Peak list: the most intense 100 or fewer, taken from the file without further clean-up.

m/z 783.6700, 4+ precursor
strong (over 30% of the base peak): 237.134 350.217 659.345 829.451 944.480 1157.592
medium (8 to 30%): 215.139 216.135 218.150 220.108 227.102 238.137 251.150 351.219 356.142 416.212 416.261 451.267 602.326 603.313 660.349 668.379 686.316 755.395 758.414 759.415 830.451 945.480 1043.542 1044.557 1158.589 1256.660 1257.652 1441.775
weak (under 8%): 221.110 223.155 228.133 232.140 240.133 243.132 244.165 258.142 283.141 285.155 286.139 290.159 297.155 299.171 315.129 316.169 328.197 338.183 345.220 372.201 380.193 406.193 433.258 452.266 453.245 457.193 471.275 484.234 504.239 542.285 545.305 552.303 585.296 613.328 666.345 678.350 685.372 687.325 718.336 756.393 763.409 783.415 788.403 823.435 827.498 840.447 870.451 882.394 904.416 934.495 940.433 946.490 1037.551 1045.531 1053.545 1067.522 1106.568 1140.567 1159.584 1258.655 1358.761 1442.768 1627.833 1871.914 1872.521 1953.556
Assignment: VHLTPEEKTAVNALWGKVNVDAVGGEALGR at M+1
Probability: 0.85
Next best: anything else (confidence 0.15)
Calculated mass: 3129.6571 Da | Explained intensity: 75% | Bond coverage: 19 of 29 | Protein's organism: Homo sapiens | Measured neutral mass: 3130.651 Da (M+1 peak)
Annotated peaks:
232.140: y2+
345.220: y3+
416.261: y4+
545.305: y5+
602.326: y6+
659.345: y7+
758.414: y8+
829.451: y9+
944.480: y10+
1043.542: y11+
1157.592: y12+
1256.660: y13+
1441.775: y15+
1627.833: y16+
237.134: b2+
350.217: b3+
451.267: b4+
934.495: b8+
1106.568: b10+
328.197: y3-NH3+
585.296: y6-NH3+
1140.567: y12-NH3+
433.258: b4-H2O+
788.403: b7-H2O+
783.415: precursor++++
215.139: LT internal
223.155: HL-CO internal
227.102: PE internal
228.133: AVG internal
240.133: EK-H2O internal
251.150: HL internal
258.142: EK internal
285.155: AVN internal
286.139: VDA internal
299.171: NAL internal
315.129: GGEA internal
356.142: PEE internal
372.201: WGK internal
457.193: TPEE internal
238.137: b2+ M+1
351.219: b3+ M+1
452.266: b4+ M+1
660.349: y7+ M+1
759.415: y8+ M+1
830.451: y9+ M+1
945.480: y10+ M+1
946.490: y10+ M+2
1158.589: y12+ M+1
1159.584: y12+ M+2
1442.768: y15+ M+1

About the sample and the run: Sample source (organism): Homo sapiens. Sample details: material: colon mucosa biopsy (sigmoid); clinical group: ulcerative colitis (non-inflamed tissue); method: nanoLC C18, Q Exactive Plus, positive DDA, label-free. Proteins were cut into peptides with trypsin. Frag. method: HCD.